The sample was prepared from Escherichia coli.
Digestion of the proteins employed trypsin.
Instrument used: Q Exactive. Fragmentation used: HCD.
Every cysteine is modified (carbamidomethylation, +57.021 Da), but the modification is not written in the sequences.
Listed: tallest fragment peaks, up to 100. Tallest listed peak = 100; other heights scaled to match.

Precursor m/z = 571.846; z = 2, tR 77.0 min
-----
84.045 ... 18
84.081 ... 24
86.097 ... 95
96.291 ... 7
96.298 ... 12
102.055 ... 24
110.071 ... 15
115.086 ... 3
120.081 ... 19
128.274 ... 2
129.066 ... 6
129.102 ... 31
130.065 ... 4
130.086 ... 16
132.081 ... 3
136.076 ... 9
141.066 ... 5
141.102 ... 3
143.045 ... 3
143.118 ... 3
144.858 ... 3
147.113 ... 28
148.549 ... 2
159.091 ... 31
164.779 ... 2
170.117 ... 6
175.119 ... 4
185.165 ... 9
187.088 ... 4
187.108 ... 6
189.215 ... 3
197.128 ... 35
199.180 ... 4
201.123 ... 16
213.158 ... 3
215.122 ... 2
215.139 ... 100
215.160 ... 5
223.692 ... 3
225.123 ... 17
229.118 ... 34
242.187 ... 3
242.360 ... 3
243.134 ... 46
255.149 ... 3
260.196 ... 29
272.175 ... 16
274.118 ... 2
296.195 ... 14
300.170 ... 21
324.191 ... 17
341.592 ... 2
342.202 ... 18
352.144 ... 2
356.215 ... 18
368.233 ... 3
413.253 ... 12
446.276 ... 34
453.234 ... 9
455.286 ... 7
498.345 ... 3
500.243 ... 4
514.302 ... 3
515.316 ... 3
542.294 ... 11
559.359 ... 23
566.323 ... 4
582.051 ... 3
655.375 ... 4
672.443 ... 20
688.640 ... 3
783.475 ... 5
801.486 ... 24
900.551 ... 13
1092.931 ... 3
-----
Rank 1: ELVELLWLK
Assignment confidence: 99%
Also possible: none
PTMs: none
Monoisotopic mass: 1141.6747 Da
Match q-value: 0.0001
Source protein: Sulfite reductase [NADPH] flavoprotein alpha-component (cysJ, Q8X7U1)
Precursor neutral mass: 1141.677 Da
Fragment ions: {"147.113": "y1 +K", "260.196": "y2 +L", "446.276": "y3 +W", "559.359": "y4 +L", "672.443": "y5 +L", "801.486": "y6 +E", "900.551": "y7 +V", "243.134": "b2 +EL", "342.202": "b3 +V", "129.102": "y1-H2O", "130.086": "y1-NH3", "242.187": "y2-H2O", "783.475": "y6-H2O", "225.123": "b2-H2O", "324.191": "b3-H2O", "453.234": "b4-H2O", "566.323": "b5-H2O", "102.055": "a1", "215.139": "a2", "185.165": "internal-LV-CO", "201.123": "internal-VE-CO", "213.158": "internal-LV", "229.118": "internal-VE", "272.175": "internal-LW-CO", "300.170": "internal-LW", "356.215": "internal-ELL", "413.253": "internal-LLW", "455.286": "internal-LVEL", "542.294": "internal-ELLW", "84.045": "immonium E-H2O", "84.081": "immonium K-NH3", "86.097": "immonium L/I", "159.091": "immonium W"}